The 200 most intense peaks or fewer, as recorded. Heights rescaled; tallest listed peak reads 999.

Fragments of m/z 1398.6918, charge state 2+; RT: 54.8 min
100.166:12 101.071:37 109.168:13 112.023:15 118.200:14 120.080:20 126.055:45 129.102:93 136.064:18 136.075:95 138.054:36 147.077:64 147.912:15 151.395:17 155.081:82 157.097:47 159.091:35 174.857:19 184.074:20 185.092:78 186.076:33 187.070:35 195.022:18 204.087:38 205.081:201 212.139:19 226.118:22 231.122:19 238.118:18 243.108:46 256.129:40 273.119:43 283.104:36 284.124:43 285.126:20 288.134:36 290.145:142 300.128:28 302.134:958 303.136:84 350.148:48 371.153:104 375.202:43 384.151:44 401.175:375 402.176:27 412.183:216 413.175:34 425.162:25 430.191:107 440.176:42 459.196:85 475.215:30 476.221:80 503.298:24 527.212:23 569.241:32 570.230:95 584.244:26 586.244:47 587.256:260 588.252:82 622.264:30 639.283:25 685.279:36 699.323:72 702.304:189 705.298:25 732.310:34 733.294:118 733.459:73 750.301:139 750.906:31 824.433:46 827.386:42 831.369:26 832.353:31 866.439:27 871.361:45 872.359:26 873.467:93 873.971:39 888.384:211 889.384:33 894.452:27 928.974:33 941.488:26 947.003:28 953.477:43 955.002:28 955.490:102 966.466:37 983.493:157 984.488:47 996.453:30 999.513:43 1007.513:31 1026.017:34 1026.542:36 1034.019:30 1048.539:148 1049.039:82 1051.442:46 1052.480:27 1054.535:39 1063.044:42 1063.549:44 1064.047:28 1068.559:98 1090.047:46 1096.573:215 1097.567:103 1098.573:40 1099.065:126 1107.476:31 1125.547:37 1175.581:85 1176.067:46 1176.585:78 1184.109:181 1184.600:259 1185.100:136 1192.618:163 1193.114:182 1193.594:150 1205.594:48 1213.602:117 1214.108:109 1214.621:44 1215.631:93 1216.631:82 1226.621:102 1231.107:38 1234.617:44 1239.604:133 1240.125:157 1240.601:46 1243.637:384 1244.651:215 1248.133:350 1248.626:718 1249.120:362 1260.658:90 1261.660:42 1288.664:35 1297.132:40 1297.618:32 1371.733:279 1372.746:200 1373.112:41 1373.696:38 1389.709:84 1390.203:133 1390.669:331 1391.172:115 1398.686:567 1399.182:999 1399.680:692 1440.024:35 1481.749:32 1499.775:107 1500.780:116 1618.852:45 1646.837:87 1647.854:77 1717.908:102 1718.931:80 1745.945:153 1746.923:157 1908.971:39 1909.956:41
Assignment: SPADSQLQRLFKQFVYWTGNQPGE [99%]
Mods: none
Intensity explained: 66%
Observed mass: 2795.369 Da
Matched peaks:
m/z 101.071: imm Q
m/z 120.080: imm F
m/z 136.075: imm Y
m/z 155.081: PG internal
m/z 157.097: a2
m/z 159.091: imm W
m/z 185.092: b2
m/z 187.070: y2-H2O
m/z 205.081: y2
m/z 226.118: QP internal
m/z 238.118: b3-H2O
m/z 243.108: NQ internal
m/z 256.129: b3
m/z 273.119: TGN internal
m/z 284.124: y3-H2O
m/z 285.126: y3-H2O isotope
m/z 288.134: WT internal
m/z 300.128: GNQ internal
m/z 302.134: y3
m/z 303.136: y3 isotope
m/z 350.148: YW internal
m/z 371.153: b4
m/z 375.202: QFV internal
m/z 401.175: TGNQ internal
m/z 402.176: TGNQ internal isotope
m/z 412.183: y4-H2O
m/z 430.191: y4
m/z 440.176: b5-H2O
m/z 459.196: WTGN internal
m/z 503.298: KQFV internal
m/z 527.212: y5-NH3
m/z 586.244: b6
m/z 685.279: y7-NH3
m/z 699.323: b7
m/z 702.304: y7
m/z 827.386: b8
m/z 871.361: y8-NH3
m/z 872.359: y8-NH3 isotope
m/z 873.467: b15^2+
m/z 873.971: b15^2+ isotope
m/z 888.384: y8
m/z 889.384: y8 isotope
m/z 955.002: b16^2+
m/z 955.490: a9
m/z 966.466: b9-NH3
m/z 983.493: b9
m/z 984.488: b9 isotope
m/z 1051.442: y9
m/z 1090.047: b18-NH3^2+
m/z 1096.573: b10
m/z 1097.567: b10 isotope
m/z 1098.573: b10 2nd isotope
m/z 1175.581: b20-NH3^2+
m/z 1184.109: b20^2+
m/z 1184.600: b20^2+ isotope
m/z 1185.100: b20^2+ 2nd isotope
m/z 1213.602: y20^2+
m/z 1214.108: y20^2+ isotope
m/z 1226.621: b11-NH3
m/z 1239.604: b21-NH3^2+
m/z 1243.637: b11
m/z 1244.651: b11 isotope
m/z 1248.133: b21^2+
m/z 1248.626: b21^2+ isotope
m/z 1249.120: b21^2+ 2nd isotope
m/z 1297.618: y22-H2O^2+
m/z 1371.733: b12
m/z 1372.746: b12 isotope
m/z 1398.686: precursor^2+
m/z 1399.182: precursor^2+ isotope
m/z 1399.680: precursor^2+ 2nd isotope
m/z 1499.775: b13
m/z 1500.780: b13 isotope
m/z 1646.837: b14
m/z 1647.854: b14 isotope
m/z 1745.945: b15
m/z 1908.971: b16

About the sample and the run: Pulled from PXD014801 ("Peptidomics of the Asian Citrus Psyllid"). Organism(s): Diaphorina citri. The study develops methods to extract endogenous peptides from the Asian citrus psyllid, the insect vector of the bacteria causing Huanglongbing, and describes its native peptidome with a focus on candidate neuropeptides. Phenol, chloroform/methanol and TCA/acetone extraction methods were compared. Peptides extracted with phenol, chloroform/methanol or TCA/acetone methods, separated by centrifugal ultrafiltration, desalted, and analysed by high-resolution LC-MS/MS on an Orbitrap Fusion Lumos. Protease digestion: not performed. The mass spectrometer used for acquisition was Orbitrap Fusion Lumos.